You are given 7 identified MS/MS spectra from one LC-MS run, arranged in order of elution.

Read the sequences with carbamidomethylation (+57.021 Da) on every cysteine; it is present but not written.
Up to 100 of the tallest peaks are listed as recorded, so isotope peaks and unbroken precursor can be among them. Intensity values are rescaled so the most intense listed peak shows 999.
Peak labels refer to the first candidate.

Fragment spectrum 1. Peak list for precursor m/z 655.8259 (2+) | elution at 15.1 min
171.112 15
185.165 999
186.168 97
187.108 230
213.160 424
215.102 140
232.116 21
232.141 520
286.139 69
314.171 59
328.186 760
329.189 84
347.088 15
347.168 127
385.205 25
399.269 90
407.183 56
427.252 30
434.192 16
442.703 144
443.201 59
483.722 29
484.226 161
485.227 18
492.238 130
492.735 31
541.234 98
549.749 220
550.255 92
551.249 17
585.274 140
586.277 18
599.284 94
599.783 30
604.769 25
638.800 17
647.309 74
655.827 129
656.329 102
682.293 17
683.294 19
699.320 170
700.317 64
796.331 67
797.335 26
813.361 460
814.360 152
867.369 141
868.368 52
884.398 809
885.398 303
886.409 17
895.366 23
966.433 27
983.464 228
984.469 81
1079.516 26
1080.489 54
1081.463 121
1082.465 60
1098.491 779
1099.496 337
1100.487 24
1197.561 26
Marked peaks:
232.141,y2
347.168,y3
484.226,y4
585.274,y5
699.320,y6
813.361,y7
407.183,y7++
884.398,y8
442.703,y8++
983.464,y9
492.238,y9++
1098.491,y10
549.749,y10++
1197.561,y11
599.284,y11++
213.160,b2
328.186,b3
427.252,b4
1079.516,b10
682.293,y6-NH3
796.331,y7-NH3
867.369,y8-NH3
434.192,y8-NH3++
966.433,y9-NH3
483.722,y9-NH3++
1080.489,y10-H2O
1081.463,y10-NH3
541.234,y10-NH3++
185.165,a2
647.309,prec-NH3++
655.827,prec++
171.112,internal VA
187.108,internal VD-CO
215.102,internal VD
286.139,internal DVA
314.171,internal VDV
385.205,internal VDVA
186.168,a2 13C
329.189,b3 13C
443.201,y8++ 13C
485.227,y4 13C
492.735,y9++ 13C
550.255,y10++ 13C
586.277,y5 13C
599.783,y11++ 13C
656.329,prec++ 13C
797.335,y7-NH3 13C
814.360,y7 13C
868.368,y8-NH3 13C
885.398,y8 13C
886.409,y8 13C2
984.469,y9 13C
1082.465,y10-NH3 13C
1099.496,y10 13C
Suggested sequence: LVDVANNTHDGR
How sure: near certain

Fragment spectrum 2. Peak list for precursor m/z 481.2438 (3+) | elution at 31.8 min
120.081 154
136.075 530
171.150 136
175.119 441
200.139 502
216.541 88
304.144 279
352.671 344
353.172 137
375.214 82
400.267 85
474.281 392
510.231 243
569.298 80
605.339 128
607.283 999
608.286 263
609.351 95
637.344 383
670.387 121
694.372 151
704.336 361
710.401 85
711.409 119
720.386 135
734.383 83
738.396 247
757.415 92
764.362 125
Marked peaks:
175.119,y1
510.231,y4
607.283,y5
304.144,y5++
704.336,y6
352.671,y6++
375.214,b3
474.281,b4
637.344,b5
738.396,b6
720.386,b6-H2O
609.351,a5
710.401,a6
120.081,F immonium
136.075,Y immonium
353.172,y6++ 13C
608.286,y5 13C
Suggested sequence: RAFVYTPPGYDR
How sure: near certain

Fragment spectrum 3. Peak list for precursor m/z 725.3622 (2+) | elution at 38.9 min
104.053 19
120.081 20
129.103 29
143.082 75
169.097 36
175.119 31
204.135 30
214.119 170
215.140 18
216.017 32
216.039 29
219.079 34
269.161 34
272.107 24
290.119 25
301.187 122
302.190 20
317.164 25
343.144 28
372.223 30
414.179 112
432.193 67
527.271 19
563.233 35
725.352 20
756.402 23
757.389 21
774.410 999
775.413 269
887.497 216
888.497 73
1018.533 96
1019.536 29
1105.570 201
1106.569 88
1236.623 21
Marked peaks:
175.119,y1
774.410,y8
887.497,y9
1018.533,y10
1105.570,y11
143.082,b2
214.119,b3
432.193,b5
563.233,b6
756.402,y8-H2O
757.389,y8-NH3
414.179,b5-H2O
219.079,internal MS
272.107,internal AMS-H2O
290.119,internal AMS
104.053,M immonium
775.413,y8 13C
888.497,y9 13C
1019.536,y10 13C
1106.569,y11 13C
Suggested sequence: AAAMSMIPTTTGAAR
How sure: near certain

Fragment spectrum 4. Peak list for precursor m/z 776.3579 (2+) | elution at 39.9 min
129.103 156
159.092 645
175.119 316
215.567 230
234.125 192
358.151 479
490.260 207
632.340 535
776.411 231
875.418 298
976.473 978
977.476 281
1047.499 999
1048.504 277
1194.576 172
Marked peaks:
175.119,y1
490.260,y4
632.340,y6
875.418,y8
976.473,y9
1047.499,y10
1194.576,y11
358.151,b3
159.092,W immonium
977.476,y9 13C
1048.504,y10 13C
Suggested sequence: WGNFATNEAATVDR
How sure: very likely

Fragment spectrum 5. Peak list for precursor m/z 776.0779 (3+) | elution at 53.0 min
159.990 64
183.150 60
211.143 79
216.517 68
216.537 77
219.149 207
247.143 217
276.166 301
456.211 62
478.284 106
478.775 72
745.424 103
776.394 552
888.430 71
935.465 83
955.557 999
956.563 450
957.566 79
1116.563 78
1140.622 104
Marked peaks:
276.166,y2
745.424,y6
955.557,y8
478.284,y8++
1140.622,y10
247.143,b2
888.430,b8
219.149,a2
183.150,internal PL-CO
211.143,internal PL
956.563,y8 13C
957.566,y8 13C2
Suggested sequence: VFVGENQNVQAGQPLLQIDTR
How sure: very likely

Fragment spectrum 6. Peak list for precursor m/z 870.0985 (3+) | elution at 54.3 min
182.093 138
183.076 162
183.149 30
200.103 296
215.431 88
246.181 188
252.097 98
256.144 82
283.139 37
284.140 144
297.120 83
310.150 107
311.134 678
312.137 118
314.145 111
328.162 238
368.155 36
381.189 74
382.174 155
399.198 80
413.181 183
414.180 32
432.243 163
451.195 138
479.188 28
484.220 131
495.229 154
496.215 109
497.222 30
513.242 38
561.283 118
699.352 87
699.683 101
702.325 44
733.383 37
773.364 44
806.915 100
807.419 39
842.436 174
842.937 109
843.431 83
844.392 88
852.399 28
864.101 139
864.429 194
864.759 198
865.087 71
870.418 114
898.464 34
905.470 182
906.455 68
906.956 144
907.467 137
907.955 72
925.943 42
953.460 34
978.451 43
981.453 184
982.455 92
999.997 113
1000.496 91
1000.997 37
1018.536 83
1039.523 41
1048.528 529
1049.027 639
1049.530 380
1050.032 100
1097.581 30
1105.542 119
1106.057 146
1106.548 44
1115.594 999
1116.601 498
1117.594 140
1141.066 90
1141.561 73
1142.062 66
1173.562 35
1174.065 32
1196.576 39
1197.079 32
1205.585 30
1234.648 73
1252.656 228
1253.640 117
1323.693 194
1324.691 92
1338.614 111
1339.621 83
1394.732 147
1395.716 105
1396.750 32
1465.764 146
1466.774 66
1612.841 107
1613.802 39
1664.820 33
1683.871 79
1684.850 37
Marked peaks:
246.181,y2
432.243,y4
561.283,y5
905.470,y9
1018.536,y10
1115.594,y11
1252.656,y12
1323.693,y13
1394.732,y14
1465.764,y15
733.383,y15++
1612.841,y16
806.915,y16++
1683.871,y17
842.436,y17++
906.956,y18++
999.997,y19++
1048.528,y20++
1105.542,y21++
1141.066,y22++
200.103,b2
328.162,b3
399.198,b4
513.242,b5
1097.581,y11-H2O
1234.648,y12-H2O
1039.523,y20-H2O++
1196.576,y23-NH3++
182.093,b2-H2O
183.076,b2-NH3
310.150,b3-H2O
311.134,b3-NH3
381.189,b4-H2O
382.174,b4-NH3
495.229,b5-H2O
496.215,b5-NH3
978.451,b9-H2O
1338.614,b13-H2O
1173.562,b23-NH3++
864.101,prec-H2O+++
256.144,internal PW-CO
283.139,internal ANP
284.140,internal PW
314.145,internal QAN
413.181,internal PWE
484.220,internal PWEA
702.325,internal PWEAFA
312.137,b3-NH3 13C
497.222,b5-NH3 13C
807.419,y16++ 13C
842.937,y17++ 13C
843.431,y17++ 13C2
864.429,prec-H2O+++ 13C
864.759,prec-H2O+++ 13C2
865.087,prec-H2O+++ 13C3
1000.496,y19++ 13C
1000.997,y19++ 13C2
1049.027,y20++ 13C
1049.530,y20++ 13C2
1050.032,y20++ 13C3
1116.601,y11 13C
1117.594,y11 13C2
1141.561,y22++ 13C
1142.062,y22++ 13C2
1174.065,b23-NH3++ 13C
1197.079,y23-NH3++ 13C
1324.691,y13 13C
1339.621,b13-H2O 13C
1466.774,y15 13C
Suggested sequence: QAQANPWEAFAAAHPIGSTVEGEVK
How sure: near certain

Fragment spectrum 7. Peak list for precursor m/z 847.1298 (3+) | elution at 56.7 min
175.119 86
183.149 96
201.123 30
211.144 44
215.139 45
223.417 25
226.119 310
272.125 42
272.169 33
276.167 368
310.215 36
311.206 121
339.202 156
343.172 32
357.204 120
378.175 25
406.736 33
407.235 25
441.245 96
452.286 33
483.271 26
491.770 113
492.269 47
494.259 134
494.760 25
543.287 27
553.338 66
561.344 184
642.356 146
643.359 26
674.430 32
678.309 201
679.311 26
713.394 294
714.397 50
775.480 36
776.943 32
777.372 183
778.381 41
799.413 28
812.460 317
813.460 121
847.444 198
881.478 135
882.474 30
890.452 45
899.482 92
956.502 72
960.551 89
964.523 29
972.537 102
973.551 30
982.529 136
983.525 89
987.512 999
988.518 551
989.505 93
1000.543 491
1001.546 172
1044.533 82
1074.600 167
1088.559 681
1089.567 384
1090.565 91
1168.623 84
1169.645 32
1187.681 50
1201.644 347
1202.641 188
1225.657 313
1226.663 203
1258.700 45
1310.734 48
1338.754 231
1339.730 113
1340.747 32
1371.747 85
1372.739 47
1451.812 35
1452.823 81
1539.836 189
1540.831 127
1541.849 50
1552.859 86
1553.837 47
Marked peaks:
175.119,y1
276.167,y2
678.309,y6
777.372,y7
890.452,y8
987.512,y9
494.259,y9++
1088.559,y10
1201.644,y11
1371.747,y13
1539.836,y15
343.172,b3
543.287,b5
642.356,b6
713.394,b7
357.204,b7++
812.460,b8
406.736,b8++
899.482,b9
1000.543,b10
1168.623,b12
1225.657,b13
1338.754,b14
1451.812,b15
1552.859,b16
776.943,b16++
881.478,b9-H2O
441.245,b9-H2O++
982.529,b10-H2O
491.770,b10-H2O++
1310.734,a14
183.149,internal PI-CO
201.123,internal IS
211.144,internal PI
215.139,internal IT
226.119,internal PAG
310.215,internal PIV
339.202,internal PAGL
452.286,internal PAGLI
553.338,internal PAGLIT
407.235,b8++ 13C
492.269,b10-H2O++ 13C
494.760,y9++ 13C
643.359,b6 13C
679.311,y6 13C
714.397,b7 13C
778.381,y7 13C
813.460,b8 13C
882.474,b9-H2O 13C
983.525,b10-H2O 13C
988.518,y9 13C
1001.546,b10 13C
1089.567,y10 13C
1090.565,y10 13C2
1202.641,y11 13C
1226.663,b13 13C
1372.739,y13 13C
1540.831,y15 13C
Suggested sequence: RADISVAVSTPAGLITPIVSEADTR
How sure: near certain

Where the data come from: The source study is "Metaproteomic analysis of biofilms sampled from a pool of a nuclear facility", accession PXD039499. Biofilms were scraped from the walls of a nuclear facility storage pool at four locations. Each sample was analysed once by metaproteomics to identify taxa and compare the functions of the two main genera. Recorded for this sample: organism: biofilm bacterial community (Sphingomonas, Caulobacter, Acidovorax); material: biofilm scraped from pool wall; setting: storage pool for radioactive materials in a nuclear facility. Proteins were cut into peptides with trypsin. Mass spectrometer: Q Exactive HF.